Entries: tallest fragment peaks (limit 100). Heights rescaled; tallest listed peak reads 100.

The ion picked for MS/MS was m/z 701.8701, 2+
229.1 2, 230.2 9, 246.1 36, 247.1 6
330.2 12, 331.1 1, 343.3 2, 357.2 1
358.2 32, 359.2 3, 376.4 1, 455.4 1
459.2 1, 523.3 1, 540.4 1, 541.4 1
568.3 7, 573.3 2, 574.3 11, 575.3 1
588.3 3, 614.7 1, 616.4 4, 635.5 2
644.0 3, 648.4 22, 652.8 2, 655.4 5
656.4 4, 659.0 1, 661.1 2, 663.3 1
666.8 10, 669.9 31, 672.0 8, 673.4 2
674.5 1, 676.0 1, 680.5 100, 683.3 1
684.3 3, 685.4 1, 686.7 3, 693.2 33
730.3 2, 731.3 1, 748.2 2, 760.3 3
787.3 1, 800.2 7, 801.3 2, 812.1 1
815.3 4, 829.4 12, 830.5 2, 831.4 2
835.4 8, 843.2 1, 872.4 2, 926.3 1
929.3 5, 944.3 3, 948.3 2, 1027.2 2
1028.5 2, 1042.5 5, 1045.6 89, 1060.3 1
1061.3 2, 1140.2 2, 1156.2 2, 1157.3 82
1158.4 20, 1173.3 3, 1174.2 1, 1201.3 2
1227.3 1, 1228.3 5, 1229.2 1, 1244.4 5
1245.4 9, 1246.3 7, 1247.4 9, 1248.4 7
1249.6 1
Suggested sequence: [TMT6plex]-QPLSC[Carbamidomethyl]GGLDAR
Match confidence: near certain
PTMs: a TMT 6/10/11-plex tag on the N-terminus and carbamidomethylation on C5; Monoisotopic mass: 1401.7237 Da; Error: +1.4 ppm; Matched intensity: 35%; Bond coverage: 7 of 10; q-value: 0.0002; From protein: Transmembrane protein 231 (TMEM231, Q9H6L2); Location: 182-192; Protein's organism: Homo sapiens; Residues whose order the peaks leave open: P2-L3, G7-L8, A10-R11
Interpreted peaks: {"y2 +AR": 246.1, "y6": 588.3, "y7 +C[Carbamidomethyl]": 748.2, "y8 +S": 835.4, "y10 +PL": 1045.6, "b1 +[TMT6plex]-Q": 358.2, "b3 +PL": 568.3, "b4 +S": 655.4, "b5 +C[Carbamidomethyl]": 815.3, "b6 +G": 872.4, "b8 +GL": 1042.5, "y2-NH3": 229.1, "y7-H2O": 730.3, "a1": 330.2, "precursor-H2O^2+": 693.2, "b1 iso1": 359.2}

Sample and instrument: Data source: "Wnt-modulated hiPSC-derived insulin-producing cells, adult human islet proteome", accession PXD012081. Organism of origin: Homo sapiens. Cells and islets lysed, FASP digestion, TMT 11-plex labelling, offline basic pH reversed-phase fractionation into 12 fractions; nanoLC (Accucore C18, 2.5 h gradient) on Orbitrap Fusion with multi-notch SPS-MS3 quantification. Sample conditions: run type: fraction series; material: hiPSC-derived pancreatic endocrine cells and adult pancreatic islets (mixed in TMT pool); extract: basic pH reversed-phase peptide fraction. For digestion, trypsin was used. Run on Orbitrap Fusion, fragmented with CID. Fragment tolerance: 0.5 m/z.